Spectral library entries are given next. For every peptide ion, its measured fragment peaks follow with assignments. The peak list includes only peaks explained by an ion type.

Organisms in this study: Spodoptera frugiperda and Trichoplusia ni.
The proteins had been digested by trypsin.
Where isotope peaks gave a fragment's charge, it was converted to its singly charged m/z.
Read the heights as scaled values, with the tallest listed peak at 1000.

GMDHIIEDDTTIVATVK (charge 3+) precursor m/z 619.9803
110.072  435 "immonium H"
129.102  472 "y1-H2O"
130.087  387 "y1-NH3"
147.113  656 "y1"
161.074  91 "a2"
201.123  123 "y4-NH3++"
246.181  282 "y2"
254.150  304 "VAT-H2O internal"
272.160  175 "VAT internal"
347.229  309 "y3"
366.177  166 "DHI internal"
400.259  125 "y4-H2O"
413.159  233 "a4"
418.266  505 "y4"
441.155  492 "b4"
479.262  104 "DHII internal"
499.326  96 "y5-H2O"
517.335  1000 "y5"
526.244  434 "a5"
554.239  805 "b5"
630.418  635 "y6"
639.329  155 "a6"
667.323  469 "b6"
731.466  407 "y7"
796.366  198 "b7"
832.516  70 "y8"
1026.414  222 "b9"
1109.450  96 "b10-H2O"
1210.504  192 "b11-H2O"
Confidence: 0.99

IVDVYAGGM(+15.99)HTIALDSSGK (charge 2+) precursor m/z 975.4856
110.072  43 "immonium H"
129.102  138 "y1-H2O"
130.086  73 "y1-NH3"
136.076  149 "immonium Y"
147.113  135 "y1"
157.133  64 "IA-CO internal"
185.129  63 "IA internal"
185.165  338 "a2"
186.123  51 "y2-H2O"
187.108  144 "y2-NH3"
203.066  24 "DS internal"
204.134  188 "y2"
213.160  275 "b2"
215.102  102 "VD internal"
229.118  36 "LD internal"
235.107  34 "YA internal"
291.166  157 "y3"
300.155  78 "ALD internal"
314.170  98 "VDV internal"
328.186  1000 "b3"
334.177  29 "VYA internal"
378.163  52 "DVY internal"
378.199  261 "y4"
399.261  224 "a4"
427.256  161 "b4"
477.237  43 "VDVY internal"
493.225  191 "y5"
590.316  44 "b5"
606.310  131 "y6"
677.346  277 "y7"
790.431  142 "y8"
891.473  184 "y9"
995.493  25 "b10-CH4SO"
1028.537  129 "y10"
1111.578  33 "y11-CH4SO"
1160.537  26 "b11"
1168.589  88 "y12-CH4SO"
1225.616  305 "y13-CH4SO"
1232.588  40 "y12"
1271.601  27 "y13-H2O"
1280.664  43 "b13-CH4SO"
1289.614  184 "y13"
1296.653  303 "y14-CH4SO"
1344.650  42 "b13"
1360.653  227 "y14"
1459.718  275 "y15-CH4SO"
1523.714  174 "y15"
1558.786  69 "y16-CH4SO"
1622.782  36 "y16"
1673.814  39 "y17-CH4SO"
1737.810  46 "y17"
1949.961  63 "precursor"
Confidence: 0.99

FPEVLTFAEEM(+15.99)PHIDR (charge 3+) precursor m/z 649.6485
110.072  151 "immonium H"
120.081  983 "immonium F"
175.119  445 "y1"
217.134  278 "a2"
245.129  247 "b2"
290.145  157 "y2"
320.160  76 "TFA internal"
326.171  414 "PEV internal"
348.155  49 "FAE internal"
374.172  301 "b3"
403.233  155 "y3"
439.255  104 "PEVL internal"
445.245  114 "a4"
448.208  63 "y7-H2O++"
473.241  90 "b4"
512.731  51 "y8-H2O++"
540.289  93 "y4"
557.246  47 "y9++"
637.342  1000 "y5"
720.376  168 "y6-CH4SO"
784.377  121 "y6"
849.425  192 "y7-CH4SO"
913.422  136 "y7"
1042.452  118 "y8"
1049.501  350 "y9-CH4SO"
1113.505  116 "y9"
1196.572  221 "y10-CH4SO"
1260.576  186 "y10"
1297.619  64 "y11-CH4SO"
1361.619  132 "y11"
1410.703  69 "y12-CH4SO"
Confidence: 0.99

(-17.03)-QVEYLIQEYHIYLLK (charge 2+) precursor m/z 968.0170
110.072  69 "immonium H"
129.102  111 "y1-H2O"
130.086  88 "y1-NH3"
136.076  1000 "immonium Y"
147.113  172 "y1"
183.113  81 "a2"
201.123  30 "VE-CO internal"
211.108  116 "b2"
229.118  34 "VE internal"
242.150  53 "IQ internal"
249.160  51 "YL-CO internal"
258.109  27 "QE internal"
260.197  96 "y2"
265.119  23 "EY-CO internal"
277.155  63 "YL internal"
293.113  123 "EY internal"
301.129  27 "YH internal"
312.155  44 "a3"
340.150  323 "b3"
371.194  25 "IQE internal"
373.283  30 "y3"
390.241  13 "YLI internal"
414.213  47 "YHI internal"
430.172  40 "EYH internal"
475.221  139 "a4"
503.214  410 "b4"
527.298  13 "HIYL internal"
536.346  92 "y4"
543.253  30 "EYHI internal"
558.231  38 "QEYH internal"
577.276  11 "YHIY internal"
595.321  30 "y9-NH3++"
616.300  119 "b5"
649.429  51 "y5"
729.385  33 "b6"
786.492  51 "y6"
949.547  65 "y7"
986.486  13 "b8"
1078.587  40 "y8"
1189.623  48 "y9-NH3"
1206.652  78 "y9"
1319.725  53 "y10"
1399.699  12 "b11"
1432.827  12 "y11"
1562.770  10 "b12"
Confidence: 0.99